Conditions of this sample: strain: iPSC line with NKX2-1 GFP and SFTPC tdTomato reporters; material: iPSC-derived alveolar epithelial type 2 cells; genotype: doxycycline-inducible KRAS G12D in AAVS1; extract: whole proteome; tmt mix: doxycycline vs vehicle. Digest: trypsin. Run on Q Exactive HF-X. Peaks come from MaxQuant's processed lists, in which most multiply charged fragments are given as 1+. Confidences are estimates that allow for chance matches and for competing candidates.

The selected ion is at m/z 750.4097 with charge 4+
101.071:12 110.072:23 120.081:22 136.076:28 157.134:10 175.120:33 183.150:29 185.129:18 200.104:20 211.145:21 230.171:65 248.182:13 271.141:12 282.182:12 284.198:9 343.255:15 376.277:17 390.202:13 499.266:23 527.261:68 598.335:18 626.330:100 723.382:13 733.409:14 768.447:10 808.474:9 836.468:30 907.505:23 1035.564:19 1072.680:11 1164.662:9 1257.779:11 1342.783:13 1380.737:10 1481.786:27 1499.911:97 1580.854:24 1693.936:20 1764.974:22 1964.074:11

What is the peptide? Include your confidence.
(tmt)-C(cam)HVPLAQAQALVTSELEK(tmt)FQDR - 99%

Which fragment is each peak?
mz,ion
175.12,y1
1164.66,y7
1380.74,y9
1481.79,y10
1580.85,y11
1693.94,y12
1764.97,y13
1964.07,y15
390.20,b1
527.26,b2
626.33,b3
723.38,b4
836.47,b5
907.51,b6
1035.56,b7
499.27,a2
598.34,a3
808.47,a5
157.13,int LA-CO
183.15,int PL-CO
185.13,int LA
200.10,int AQ
211.15,int PL
271.14,int AQA
282.18,int PLA
284.20,int ALV
101.07,Q immonium
110.07,H immonium
120.08,F immonium
230.17,whole tag

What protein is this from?
Protein FAM136A (FAM136A, Q96C01), residues 57 to 78.

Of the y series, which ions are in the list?
y1, y7, y9, y10, y11, y12, y13 and y15.